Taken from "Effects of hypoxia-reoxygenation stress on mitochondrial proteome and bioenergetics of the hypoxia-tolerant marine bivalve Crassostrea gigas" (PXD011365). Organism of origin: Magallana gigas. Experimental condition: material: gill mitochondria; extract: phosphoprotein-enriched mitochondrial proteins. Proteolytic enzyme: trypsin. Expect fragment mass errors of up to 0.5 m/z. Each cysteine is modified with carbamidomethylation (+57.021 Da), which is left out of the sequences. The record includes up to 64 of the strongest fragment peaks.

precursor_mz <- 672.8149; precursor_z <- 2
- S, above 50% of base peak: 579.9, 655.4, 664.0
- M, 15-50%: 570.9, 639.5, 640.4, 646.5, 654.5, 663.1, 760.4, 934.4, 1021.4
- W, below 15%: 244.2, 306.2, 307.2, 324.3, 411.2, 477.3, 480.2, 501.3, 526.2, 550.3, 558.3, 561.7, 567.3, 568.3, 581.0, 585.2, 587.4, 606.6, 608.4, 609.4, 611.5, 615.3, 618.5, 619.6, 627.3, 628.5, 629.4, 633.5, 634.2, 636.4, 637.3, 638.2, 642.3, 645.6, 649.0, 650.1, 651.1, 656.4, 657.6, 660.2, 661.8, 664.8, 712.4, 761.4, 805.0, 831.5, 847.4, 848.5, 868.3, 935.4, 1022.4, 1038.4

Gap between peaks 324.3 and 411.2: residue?
The difference is 86.9, which corresponds to serine (S), residue mass 87.0.

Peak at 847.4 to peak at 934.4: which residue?
Spacing 87.0 -> serine (S), residue mass 87.0.

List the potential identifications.
SVHSSSPGEGICK
Confidence: 99%
Also possible: none

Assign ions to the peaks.
477.3 → y4+
760.4 → y7+ +PGE
847.4 → y8+ +S
934.4 → y9+ +S
1021.4 → y10+ +S
579.9 → y11++ +H
629.4 → y12++ +V
324.3 → b3+ +SVH
411.2 → b4+ +S
585.2 → b6+ +SS
868.3 → b9+ +PGE
1038.4 → b11+ +GI
570.9 → y11-H2O++
306.2 → b3-H2O+
480.2 → b5-H2O+
567.3 → b6-H2O+
664.0 → parent-H2O++
568.3 → b6-H2O+ iso1
761.4 → y7+ iso1
848.5 → y8+ iso1
935.4 → y9+ iso1
1022.4 → y10+ iso1

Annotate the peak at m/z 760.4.
m/z: 760.4 | Ion: y7+ | Description: the last 7 residues (PGEGICK), charge 1+

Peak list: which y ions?
y4, y7, y8, y9, y10, y11 and y12.